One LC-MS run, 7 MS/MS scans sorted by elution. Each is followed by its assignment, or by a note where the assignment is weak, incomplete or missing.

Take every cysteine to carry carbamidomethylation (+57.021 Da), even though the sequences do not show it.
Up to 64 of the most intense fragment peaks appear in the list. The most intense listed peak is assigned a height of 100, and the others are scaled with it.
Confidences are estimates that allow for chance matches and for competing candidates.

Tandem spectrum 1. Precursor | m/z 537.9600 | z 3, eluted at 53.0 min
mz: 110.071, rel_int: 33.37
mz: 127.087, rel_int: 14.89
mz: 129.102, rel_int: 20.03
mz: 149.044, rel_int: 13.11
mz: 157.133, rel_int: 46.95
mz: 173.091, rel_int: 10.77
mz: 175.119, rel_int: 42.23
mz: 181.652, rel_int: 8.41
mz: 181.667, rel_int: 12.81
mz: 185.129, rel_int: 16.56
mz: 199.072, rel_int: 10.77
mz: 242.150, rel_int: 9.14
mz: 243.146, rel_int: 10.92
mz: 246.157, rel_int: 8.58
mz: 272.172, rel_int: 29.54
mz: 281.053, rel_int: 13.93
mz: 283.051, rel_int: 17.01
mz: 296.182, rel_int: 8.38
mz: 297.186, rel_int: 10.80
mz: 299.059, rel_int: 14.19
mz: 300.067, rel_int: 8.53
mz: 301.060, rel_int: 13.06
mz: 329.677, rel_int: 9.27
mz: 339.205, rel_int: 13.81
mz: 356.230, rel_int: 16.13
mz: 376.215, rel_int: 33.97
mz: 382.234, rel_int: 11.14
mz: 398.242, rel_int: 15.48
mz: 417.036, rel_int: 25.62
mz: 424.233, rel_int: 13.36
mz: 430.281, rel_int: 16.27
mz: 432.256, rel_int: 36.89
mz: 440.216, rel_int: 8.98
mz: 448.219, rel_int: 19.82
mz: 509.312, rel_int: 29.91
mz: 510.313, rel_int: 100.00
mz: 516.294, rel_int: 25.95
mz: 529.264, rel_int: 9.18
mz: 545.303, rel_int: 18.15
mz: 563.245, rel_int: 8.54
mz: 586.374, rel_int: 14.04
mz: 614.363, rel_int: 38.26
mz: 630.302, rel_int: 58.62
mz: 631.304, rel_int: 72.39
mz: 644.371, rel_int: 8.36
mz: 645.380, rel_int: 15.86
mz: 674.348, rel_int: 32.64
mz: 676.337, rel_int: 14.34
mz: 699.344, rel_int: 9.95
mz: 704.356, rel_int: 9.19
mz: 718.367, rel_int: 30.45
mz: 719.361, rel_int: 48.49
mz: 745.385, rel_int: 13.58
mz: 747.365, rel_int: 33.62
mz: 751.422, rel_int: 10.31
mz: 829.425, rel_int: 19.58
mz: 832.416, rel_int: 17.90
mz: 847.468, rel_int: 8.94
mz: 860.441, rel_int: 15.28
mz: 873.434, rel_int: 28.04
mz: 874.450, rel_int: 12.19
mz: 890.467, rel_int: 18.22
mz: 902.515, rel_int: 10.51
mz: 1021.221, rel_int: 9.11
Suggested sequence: RAITTAHLALDSADR via the M+1 peak
How sure: near certain
Not ruled out: none found
Matched intensity: 16%
Matched peaks:
m/z 110.071: immonium H
m/z 175.119: y1
m/z 376.215: b7++
m/z 448.219: y4
m/z 563.245: y5
m/z 614.363: b6
m/z 747.365: y7
m/z 751.422: b7

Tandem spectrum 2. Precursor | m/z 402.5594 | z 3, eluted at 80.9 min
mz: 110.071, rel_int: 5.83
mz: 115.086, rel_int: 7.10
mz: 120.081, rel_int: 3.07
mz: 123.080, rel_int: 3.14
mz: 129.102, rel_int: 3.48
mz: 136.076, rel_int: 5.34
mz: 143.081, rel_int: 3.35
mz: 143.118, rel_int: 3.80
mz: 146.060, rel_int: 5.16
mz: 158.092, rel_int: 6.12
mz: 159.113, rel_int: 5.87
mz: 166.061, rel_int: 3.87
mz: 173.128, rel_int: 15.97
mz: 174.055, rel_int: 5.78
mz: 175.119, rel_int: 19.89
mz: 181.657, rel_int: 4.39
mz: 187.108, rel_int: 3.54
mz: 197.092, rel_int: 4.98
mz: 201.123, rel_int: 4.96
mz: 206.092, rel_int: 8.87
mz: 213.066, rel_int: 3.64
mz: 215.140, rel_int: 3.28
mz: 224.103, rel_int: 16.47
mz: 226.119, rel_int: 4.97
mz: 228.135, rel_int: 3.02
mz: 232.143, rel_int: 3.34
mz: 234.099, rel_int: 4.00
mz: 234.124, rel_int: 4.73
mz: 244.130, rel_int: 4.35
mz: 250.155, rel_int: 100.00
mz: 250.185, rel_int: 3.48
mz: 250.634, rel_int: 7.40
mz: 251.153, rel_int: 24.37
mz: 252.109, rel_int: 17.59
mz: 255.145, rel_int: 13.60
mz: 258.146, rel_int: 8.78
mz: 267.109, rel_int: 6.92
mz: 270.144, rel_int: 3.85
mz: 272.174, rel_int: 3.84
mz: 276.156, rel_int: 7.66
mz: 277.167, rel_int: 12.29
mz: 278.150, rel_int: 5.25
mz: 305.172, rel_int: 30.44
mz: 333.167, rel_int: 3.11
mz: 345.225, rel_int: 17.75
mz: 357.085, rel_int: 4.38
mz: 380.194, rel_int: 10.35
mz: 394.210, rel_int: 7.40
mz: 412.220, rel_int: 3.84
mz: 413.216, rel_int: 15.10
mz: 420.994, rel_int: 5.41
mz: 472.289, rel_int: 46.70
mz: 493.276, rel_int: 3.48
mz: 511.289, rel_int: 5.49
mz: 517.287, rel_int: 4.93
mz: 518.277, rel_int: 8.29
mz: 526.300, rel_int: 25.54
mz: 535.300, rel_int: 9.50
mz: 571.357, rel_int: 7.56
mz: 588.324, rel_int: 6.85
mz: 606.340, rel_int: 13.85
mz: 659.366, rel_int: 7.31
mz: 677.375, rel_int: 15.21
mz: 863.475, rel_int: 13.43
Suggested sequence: AATVSVAAW[+3.9949]GIR
How sure: very likely
Not ruled out: none found
Matched intensity: 22%
Matched peaks:
m/z 115.086: a2
m/z 143.081: b2
m/z 158.092: y1-NH3
m/z 175.119: y1
m/z 226.119: b3-H2O
m/z 244.130: b3
m/z 258.146: int(SVA)
m/z 345.225: y3
m/z 412.220: b5-H2O
m/z 511.289: b6-H2O
m/z 517.287: y4-H2O
m/z 518.277: y4-NH3
m/z 535.300: y4
m/z 606.340: y5
m/z 677.375: y6
m/z 863.475: y8

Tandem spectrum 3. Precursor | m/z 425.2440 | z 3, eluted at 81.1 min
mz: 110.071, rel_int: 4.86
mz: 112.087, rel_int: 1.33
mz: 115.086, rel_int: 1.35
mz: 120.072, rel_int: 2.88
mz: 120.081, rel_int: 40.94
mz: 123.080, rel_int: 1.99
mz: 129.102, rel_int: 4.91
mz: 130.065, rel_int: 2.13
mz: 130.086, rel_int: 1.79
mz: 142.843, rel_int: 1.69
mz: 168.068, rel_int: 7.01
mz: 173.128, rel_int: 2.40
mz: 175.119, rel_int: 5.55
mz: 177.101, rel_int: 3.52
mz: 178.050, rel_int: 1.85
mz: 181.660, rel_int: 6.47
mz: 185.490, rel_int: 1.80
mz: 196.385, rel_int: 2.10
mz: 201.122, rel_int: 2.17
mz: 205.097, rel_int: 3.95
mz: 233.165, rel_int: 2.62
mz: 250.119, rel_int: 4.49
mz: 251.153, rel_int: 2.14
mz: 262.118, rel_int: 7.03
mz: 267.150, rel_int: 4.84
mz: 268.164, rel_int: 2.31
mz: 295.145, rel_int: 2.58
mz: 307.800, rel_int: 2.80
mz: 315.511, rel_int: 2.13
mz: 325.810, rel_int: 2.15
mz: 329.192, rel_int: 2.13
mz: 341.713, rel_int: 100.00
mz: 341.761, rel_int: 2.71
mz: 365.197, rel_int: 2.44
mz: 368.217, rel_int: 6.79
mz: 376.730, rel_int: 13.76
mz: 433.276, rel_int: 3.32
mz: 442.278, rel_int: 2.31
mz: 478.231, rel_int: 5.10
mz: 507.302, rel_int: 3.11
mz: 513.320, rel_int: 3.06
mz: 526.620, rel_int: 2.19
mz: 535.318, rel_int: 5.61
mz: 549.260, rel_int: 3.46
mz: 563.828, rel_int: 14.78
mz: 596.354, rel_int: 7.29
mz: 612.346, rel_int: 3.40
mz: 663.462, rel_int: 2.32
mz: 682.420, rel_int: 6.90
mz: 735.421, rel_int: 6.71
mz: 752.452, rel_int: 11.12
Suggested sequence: FGGFIPGIRPGR
How sure: near certain
Not ruled out: none found
Matched intensity: 38%
Matched peaks:
m/z 112.087: immonium R-NH3
m/z 120.081: immonium F
m/z 175.119: y1
m/z 177.101: a2
m/z 205.097: b2
m/z 262.118: b3
m/z 268.164: int(IPG)
m/z 329.192: y3
m/z 368.217: y7-NH3++
m/z 376.730: y7++
m/z 433.276: y8++
m/z 535.318: y10++
m/z 563.828: y11++
m/z 735.421: y7-NH3
m/z 752.452: y7

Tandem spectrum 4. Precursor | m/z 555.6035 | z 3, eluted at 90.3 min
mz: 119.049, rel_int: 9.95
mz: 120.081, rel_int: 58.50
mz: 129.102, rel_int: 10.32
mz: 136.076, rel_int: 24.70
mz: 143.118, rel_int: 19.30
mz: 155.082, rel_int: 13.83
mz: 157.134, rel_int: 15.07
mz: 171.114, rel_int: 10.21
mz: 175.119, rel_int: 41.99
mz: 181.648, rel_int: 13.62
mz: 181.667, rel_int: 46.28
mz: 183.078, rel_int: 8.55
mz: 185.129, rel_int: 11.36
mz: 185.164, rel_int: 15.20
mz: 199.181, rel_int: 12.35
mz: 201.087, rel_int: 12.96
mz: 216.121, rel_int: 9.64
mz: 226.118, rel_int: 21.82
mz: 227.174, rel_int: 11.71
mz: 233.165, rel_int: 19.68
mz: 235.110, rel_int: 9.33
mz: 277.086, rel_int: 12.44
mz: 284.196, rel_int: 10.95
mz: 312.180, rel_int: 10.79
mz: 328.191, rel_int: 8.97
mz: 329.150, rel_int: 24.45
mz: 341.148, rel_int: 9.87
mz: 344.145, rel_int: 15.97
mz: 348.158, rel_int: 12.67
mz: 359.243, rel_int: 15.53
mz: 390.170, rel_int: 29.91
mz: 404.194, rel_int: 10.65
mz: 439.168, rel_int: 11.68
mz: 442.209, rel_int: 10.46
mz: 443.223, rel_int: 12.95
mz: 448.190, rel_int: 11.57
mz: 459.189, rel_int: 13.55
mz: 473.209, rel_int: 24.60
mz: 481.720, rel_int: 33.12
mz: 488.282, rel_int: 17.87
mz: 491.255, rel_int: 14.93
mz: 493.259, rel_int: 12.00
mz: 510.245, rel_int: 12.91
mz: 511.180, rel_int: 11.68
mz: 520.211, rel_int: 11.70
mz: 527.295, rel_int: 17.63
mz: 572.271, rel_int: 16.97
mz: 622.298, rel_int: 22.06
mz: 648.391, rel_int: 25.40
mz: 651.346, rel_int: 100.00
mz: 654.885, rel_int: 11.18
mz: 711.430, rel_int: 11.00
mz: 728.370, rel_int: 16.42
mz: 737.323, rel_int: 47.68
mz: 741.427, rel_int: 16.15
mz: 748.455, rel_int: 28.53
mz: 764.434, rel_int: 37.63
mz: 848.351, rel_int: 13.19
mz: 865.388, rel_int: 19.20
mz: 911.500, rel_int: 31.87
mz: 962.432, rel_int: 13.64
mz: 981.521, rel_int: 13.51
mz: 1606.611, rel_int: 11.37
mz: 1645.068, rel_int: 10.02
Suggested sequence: M[+15.9949]ELLSLPQDEW[+3.9949]AGR
How sure: very likely
Not ruled out: none found
Matched intensity: 23%
Matched peaks:
m/z 175.119: y1
m/z 277.086: b2
m/z 341.148: int(PQD)
m/z 390.170: b3
m/z 473.209: y8-NH3++
m/z 481.720: y8++
m/z 572.271: b5-H2O
m/z 622.298: y5
m/z 737.323: y6
m/z 848.351: y7-NH3
m/z 865.388: y7
m/z 962.432: y8

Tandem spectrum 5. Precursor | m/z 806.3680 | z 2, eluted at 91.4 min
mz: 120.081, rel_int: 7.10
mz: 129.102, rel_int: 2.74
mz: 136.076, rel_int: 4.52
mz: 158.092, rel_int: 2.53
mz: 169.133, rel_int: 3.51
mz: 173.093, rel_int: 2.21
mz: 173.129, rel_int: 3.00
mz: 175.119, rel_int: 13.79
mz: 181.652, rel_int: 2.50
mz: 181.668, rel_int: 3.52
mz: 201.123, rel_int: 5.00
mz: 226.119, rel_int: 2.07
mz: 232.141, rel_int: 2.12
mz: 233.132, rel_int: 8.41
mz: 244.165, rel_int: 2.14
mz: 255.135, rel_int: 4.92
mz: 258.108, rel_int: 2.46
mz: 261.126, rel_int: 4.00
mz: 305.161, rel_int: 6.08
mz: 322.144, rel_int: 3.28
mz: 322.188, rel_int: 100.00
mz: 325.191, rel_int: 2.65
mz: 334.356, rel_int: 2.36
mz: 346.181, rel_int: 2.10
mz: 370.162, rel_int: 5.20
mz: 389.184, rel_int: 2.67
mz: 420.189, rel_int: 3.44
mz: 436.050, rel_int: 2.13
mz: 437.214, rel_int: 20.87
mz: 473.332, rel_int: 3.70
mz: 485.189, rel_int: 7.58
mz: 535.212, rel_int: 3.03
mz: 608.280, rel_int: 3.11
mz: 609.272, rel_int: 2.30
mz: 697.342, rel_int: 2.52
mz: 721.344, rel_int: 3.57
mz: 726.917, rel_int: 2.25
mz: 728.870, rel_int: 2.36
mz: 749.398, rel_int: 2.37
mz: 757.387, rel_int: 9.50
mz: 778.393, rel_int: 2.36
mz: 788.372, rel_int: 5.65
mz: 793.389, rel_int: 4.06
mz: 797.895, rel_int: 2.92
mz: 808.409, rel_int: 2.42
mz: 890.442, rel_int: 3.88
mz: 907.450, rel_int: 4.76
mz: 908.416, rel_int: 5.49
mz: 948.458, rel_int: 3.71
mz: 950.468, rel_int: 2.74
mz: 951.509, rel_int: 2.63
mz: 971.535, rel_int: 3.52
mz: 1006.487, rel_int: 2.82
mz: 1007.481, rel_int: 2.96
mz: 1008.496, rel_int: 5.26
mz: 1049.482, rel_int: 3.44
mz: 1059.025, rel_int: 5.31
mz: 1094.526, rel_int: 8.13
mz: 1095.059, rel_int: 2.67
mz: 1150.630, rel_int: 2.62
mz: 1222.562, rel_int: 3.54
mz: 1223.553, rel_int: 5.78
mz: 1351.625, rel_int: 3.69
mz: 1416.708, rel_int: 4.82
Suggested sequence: no peptide assigned

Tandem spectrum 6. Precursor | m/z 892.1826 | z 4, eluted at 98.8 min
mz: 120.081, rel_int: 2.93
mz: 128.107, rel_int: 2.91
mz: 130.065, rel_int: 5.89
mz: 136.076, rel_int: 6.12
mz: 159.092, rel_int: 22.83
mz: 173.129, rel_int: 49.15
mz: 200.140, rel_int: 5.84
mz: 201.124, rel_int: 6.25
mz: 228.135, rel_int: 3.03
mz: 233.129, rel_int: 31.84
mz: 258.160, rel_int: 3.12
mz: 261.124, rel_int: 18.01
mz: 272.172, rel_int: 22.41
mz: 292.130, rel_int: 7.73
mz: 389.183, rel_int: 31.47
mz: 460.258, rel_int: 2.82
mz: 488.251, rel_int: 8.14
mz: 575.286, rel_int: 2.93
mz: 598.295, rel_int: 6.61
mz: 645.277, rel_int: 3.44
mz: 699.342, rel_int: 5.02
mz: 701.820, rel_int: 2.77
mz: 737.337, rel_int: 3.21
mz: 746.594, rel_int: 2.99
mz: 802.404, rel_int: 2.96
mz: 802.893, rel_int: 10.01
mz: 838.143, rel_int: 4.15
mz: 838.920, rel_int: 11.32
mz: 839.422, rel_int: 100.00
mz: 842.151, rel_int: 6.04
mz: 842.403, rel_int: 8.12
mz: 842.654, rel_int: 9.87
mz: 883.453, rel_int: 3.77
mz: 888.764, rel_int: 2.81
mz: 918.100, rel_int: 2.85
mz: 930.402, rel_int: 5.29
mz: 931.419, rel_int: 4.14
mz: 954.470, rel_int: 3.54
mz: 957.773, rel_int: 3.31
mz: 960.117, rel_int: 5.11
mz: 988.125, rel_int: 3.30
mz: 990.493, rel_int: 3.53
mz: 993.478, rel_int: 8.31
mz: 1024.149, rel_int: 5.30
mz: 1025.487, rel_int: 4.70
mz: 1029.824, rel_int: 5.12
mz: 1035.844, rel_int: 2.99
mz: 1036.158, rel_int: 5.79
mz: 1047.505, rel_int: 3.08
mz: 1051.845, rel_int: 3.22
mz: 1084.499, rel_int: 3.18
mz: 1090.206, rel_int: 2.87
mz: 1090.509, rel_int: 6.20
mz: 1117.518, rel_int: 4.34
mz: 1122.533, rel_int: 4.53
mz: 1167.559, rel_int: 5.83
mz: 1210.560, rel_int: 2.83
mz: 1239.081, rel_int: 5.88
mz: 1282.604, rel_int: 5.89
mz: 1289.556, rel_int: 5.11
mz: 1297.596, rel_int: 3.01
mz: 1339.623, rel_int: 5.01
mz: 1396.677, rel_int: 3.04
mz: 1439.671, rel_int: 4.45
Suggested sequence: unidentified

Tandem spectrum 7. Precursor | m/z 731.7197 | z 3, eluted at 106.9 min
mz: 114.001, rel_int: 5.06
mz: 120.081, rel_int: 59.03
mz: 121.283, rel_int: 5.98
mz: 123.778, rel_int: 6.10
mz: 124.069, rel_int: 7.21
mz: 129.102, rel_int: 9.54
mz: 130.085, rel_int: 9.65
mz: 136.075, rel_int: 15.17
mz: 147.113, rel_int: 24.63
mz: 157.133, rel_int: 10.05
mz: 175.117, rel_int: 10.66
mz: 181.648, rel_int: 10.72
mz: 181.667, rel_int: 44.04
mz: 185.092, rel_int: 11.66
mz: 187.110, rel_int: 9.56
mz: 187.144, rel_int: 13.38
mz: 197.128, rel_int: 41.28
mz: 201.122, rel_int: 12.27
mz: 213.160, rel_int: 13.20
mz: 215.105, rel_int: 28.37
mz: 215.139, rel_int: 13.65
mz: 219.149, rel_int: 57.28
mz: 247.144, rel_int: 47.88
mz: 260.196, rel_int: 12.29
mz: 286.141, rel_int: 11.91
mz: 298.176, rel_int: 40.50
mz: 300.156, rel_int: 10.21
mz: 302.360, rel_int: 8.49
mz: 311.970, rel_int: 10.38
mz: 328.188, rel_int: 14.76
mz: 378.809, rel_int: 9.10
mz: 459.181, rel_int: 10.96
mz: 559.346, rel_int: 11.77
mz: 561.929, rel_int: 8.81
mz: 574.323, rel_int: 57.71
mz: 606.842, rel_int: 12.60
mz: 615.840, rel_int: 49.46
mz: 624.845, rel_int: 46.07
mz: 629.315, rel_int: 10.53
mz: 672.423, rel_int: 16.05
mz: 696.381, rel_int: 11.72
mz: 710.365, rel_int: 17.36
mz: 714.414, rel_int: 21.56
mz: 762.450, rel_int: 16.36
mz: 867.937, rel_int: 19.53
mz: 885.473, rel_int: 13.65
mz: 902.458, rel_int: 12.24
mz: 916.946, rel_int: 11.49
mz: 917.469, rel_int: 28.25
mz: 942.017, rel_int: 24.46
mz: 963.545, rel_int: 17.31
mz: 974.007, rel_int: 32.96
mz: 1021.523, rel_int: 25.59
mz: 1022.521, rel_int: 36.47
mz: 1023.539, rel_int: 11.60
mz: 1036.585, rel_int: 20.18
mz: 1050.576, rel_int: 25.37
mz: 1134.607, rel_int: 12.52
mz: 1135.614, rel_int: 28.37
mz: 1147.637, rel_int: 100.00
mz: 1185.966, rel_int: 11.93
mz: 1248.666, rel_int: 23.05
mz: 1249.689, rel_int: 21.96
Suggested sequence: VFIVDEAHM[+15.9949]VTTAGFNALLK via the M+1 peak
How sure: likely
Not ruled out: none found
Matched peaks:
m/z 120.081: immonium F
m/z 129.102: y1-H2O
m/z 130.085: y1-NH3
m/z 147.113: y1
m/z 187.144: y3++
m/z 219.149: a2
m/z 247.144: b2
m/z 260.196: y2
m/z 328.188: int(IVD)
m/z 574.323: b5
m/z 762.450: y7

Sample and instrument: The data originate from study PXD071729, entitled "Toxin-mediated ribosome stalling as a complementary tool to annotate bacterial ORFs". The origin of the sample is Mycobacterium tuberculosis H37Rv. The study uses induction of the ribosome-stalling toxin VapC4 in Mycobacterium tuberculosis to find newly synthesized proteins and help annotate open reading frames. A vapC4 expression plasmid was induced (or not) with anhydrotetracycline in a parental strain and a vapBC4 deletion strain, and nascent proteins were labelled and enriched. Peptides were produced with trypsin as the protease. MS used: Orbitrap Eclipse.